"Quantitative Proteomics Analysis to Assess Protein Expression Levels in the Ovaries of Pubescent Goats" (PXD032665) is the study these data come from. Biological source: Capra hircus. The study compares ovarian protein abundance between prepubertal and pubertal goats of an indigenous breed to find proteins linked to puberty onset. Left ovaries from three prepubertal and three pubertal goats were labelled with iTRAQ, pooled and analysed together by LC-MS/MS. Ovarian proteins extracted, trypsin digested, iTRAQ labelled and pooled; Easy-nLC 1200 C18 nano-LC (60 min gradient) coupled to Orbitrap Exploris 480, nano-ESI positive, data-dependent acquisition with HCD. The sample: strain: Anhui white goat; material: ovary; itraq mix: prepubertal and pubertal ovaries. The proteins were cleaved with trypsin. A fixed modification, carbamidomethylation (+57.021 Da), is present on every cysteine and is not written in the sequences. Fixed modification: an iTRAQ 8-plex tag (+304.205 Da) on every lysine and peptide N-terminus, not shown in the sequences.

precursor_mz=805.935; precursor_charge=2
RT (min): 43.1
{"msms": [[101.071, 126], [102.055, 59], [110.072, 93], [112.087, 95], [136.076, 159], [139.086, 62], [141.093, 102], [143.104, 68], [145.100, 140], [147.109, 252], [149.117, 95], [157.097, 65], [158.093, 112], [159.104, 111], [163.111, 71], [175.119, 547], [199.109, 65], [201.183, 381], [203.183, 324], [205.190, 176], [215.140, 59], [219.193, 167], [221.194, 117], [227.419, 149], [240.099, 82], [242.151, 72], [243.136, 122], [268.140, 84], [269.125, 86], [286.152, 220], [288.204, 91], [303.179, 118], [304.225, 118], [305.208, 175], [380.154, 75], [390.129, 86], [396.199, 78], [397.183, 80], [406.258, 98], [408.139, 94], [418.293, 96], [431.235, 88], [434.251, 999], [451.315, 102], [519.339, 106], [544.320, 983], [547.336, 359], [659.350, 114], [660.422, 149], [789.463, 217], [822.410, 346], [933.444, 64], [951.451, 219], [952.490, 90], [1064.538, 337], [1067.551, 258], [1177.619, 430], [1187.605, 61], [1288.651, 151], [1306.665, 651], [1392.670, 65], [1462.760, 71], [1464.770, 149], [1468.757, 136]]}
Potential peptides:
- ELLEYDLQQR (prob. 0.99)
Elemental formula: C64[13C]7H115N18[15N]O23
Monoisotopic mass: 1609.8618 Da
Matched intensity: 58%
Order taken from the database: none
Identified fragments:
- y1, 175.119
- y2, 303.179
- y3, 431.235
- y4, 544.320
- y5, 659.350
- y6, 822.410
- y7, 951.451
- y8, 1064.538
- y9, 1177.619
- b1, 434.251
- b2, 547.336
- b3, 660.422
- b4, 789.463
- b6, 1067.551
- y1-17, 158.093
- y2-17, 286.152
- y7-18, 933.444
- a1, 406.258
- a2, 519.339
- LE-28 internal, 215.140
- LQ internal, 242.151
- LE internal, 243.136
- EYD-18 internal, 390.129
- EYD internal, 408.139
- imm Q, 101.071
- imm E, 102.055
- imm R-17, 112.087
- imm Y, 136.076